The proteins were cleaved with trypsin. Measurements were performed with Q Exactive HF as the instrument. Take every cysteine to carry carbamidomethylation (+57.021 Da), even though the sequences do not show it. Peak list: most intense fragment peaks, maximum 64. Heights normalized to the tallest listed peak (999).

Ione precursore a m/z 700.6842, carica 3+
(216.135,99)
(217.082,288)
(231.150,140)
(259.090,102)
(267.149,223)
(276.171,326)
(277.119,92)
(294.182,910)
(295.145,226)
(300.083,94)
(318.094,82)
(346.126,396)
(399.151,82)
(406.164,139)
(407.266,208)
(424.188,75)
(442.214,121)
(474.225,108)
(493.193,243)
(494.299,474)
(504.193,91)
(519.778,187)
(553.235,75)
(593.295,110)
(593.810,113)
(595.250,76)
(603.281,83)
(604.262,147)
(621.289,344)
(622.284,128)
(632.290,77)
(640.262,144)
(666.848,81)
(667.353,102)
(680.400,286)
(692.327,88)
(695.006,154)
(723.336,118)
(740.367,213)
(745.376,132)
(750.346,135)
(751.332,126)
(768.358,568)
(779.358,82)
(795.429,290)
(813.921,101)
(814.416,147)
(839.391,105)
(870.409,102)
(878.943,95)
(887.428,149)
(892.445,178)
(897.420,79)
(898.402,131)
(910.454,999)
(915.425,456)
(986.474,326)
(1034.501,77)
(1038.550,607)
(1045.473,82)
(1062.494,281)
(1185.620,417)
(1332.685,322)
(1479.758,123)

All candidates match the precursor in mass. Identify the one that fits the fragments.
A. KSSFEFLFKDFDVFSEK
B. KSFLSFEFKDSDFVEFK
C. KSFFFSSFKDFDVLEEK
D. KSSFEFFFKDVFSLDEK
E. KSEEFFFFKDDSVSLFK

Answer: E
Ion matches (b and y): 2 for A, 3 for B, 2 for C, 2 for D and 20 for E.

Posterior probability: 99%
Marked peaks: 216.135 = b2 | 217.082 = internal SE | 267.149 = internal FF-CO | 276.171 = y2-H2O | 277.119 = internal EF | 294.182 = y2 | 295.145 = internal FF | 300.083 = internal DDS-H2O | 318.094 = internal DDS | 346.126 = internal SEE | 406.164 = internal EEF | 407.266 = y3 | 424.188 = internal EFF | 442.214 = internal FFF | 474.225 = b4 | 493.193 = internal SEEF | 494.299 = y4 | 519.778 = y9^2+ | 553.235 = internal EEFF | 593.295 = a5 | 603.281 = b5-H2O | 604.262 = b5-NH3 | 621.289 = b5 | 666.848 = y11^2+ | 667.353 = y11^2+ iso1 | 680.400 = y6 | 695.006 = precursor-NH3^3+ | 740.367 = a6 | 750.346 = b6-H2O | 751.332 = b6-NH3 | 768.358 = b6 | 795.429 = y7 | 813.921 = y13^2+ | 814.416 = y13^2+ iso1 | 887.428 = a7 | 892.445 = y8-H2O | 897.420 = b7-H2O | 898.402 = b7-NH3 | 910.454 = y8 | 915.425 = b7 | 986.474 = y16^2+ | 1034.501 = a8 | 1038.550 = y9 | 1045.473 = b8-NH3 | 1062.494 = b8 | 1185.620 = y10 | 1332.685 = y11 | 1479.758 = y12